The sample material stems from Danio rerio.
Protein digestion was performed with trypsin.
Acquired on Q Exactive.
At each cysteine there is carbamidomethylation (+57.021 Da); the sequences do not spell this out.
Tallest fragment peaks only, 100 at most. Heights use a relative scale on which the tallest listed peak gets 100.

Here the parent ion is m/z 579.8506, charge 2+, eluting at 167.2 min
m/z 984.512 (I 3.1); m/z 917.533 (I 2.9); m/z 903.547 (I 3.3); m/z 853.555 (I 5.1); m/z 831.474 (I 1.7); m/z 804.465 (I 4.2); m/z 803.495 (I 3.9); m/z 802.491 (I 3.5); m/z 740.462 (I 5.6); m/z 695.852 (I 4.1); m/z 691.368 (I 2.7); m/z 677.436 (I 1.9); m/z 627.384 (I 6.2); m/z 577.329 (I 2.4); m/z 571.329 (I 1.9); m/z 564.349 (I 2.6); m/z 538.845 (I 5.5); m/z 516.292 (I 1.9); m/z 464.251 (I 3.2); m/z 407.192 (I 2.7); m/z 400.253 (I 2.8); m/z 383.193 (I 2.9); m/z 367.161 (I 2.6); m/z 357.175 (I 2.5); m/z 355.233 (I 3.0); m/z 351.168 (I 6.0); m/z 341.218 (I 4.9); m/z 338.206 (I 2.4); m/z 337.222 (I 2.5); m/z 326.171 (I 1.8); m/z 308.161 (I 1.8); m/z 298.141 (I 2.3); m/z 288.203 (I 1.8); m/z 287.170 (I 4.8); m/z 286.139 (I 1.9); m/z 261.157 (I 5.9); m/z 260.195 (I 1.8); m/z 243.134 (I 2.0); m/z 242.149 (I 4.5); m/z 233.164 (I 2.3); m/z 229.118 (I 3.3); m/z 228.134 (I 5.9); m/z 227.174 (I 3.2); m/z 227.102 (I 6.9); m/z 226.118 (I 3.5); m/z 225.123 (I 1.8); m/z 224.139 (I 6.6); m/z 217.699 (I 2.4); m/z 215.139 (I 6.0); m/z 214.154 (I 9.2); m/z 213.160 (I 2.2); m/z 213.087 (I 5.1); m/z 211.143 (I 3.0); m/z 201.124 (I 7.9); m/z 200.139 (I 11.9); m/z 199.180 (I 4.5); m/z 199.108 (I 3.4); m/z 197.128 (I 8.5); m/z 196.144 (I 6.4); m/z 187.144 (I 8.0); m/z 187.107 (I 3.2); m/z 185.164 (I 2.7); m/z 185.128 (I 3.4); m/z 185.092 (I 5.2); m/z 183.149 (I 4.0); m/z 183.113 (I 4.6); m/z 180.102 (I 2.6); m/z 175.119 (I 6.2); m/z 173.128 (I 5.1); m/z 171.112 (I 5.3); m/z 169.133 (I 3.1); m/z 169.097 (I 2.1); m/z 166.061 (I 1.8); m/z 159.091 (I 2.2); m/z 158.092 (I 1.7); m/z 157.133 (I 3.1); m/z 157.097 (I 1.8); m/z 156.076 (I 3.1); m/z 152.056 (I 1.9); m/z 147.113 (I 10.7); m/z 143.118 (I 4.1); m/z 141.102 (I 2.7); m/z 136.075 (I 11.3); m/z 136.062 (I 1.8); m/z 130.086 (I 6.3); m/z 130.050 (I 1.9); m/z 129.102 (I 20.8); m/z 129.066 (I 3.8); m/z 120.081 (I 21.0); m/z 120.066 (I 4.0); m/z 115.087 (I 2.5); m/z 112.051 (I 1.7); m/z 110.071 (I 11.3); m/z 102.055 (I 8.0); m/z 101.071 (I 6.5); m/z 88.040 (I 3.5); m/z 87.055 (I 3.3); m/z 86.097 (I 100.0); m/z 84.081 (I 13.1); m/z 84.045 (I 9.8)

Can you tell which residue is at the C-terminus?
K, lysine.

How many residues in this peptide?
Number of residues: 10.

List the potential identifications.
{"QLIINLLGM[+15.9949]K": "firm"}

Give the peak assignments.
147.113 y1 +K; 351.168 y3 +GM[+15.9949]; 464.251 y4 +L; 577.329 y5 +L; 691.368 y6 +N; 804.465 y7 +I; 917.533 y8 +I; 242.149 b2 +QL; 355.233 b3 +I; 129.102 y1-H2O; 130.086 y1-NH3; 287.170 y3-CH4SO; 400.253 y4-CH4SO; 627.384 y6-CH4SO; 740.462 y7-CH4SO; 224.139 b2-H2O; 225.123 b2-NH3; 337.222 b3-H2O; 338.206 b3-NH3; 564.349 b5-H2O; 677.436 b6-H2O; 101.071 a1; 214.154 a2; 571.329 p-NH3 2+; 341.218 IIN internal; 84.045 immonium Q-NH3; 84.081 immonium K-NH3; 86.097 immonium L/I; 87.055 immonium N